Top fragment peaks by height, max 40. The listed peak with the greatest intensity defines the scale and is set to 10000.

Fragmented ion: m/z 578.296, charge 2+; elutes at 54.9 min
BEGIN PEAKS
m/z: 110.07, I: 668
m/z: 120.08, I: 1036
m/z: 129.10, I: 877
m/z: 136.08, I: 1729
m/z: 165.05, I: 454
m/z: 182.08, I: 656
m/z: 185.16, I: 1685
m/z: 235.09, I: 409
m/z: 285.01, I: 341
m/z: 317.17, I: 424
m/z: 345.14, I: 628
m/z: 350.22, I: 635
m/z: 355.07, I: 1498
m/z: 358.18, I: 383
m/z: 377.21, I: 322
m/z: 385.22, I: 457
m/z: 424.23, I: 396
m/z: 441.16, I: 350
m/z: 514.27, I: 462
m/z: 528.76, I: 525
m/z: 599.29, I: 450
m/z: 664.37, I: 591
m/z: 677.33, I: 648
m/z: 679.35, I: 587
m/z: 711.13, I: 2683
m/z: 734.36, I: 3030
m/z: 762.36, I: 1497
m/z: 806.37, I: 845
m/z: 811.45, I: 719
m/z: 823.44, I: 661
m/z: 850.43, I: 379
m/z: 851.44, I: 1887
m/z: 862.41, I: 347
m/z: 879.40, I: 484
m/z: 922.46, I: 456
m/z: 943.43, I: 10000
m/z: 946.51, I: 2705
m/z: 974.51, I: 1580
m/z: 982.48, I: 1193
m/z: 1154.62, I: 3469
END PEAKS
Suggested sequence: VIHEKGFYY [0.99]
Formula: C57H78N12O14
Cleavages seen: 7 of 8
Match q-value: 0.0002
Protein's organism: Homo sapiens
Neutral mass: 1154.577 Da
Order not fixed by the main ion series: K5-G6
Matched peaks:
110.07	immonium H
120.08	immonium F
136.08	immonium Y
182.08	y1
185.16	a2
345.14	y2
350.22	b3
528.76	y8^2
664.37	b6
677.33	y5
806.37	y6
811.45	b7
943.43	y7
946.51	a8
974.51	b8

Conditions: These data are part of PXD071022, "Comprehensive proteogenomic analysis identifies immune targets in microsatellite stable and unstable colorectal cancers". Sample organism: Homo sapiens. Experimental condition: material: primary tumor tissue (colon); clinical group: gastrointestinal stromal tumor; extract: HLA class I peptides (W6/32 immunoprecipitation). Take into account that no protease digestion was applied to these peptides. The spectra were recorded on Orbitrap Ascend.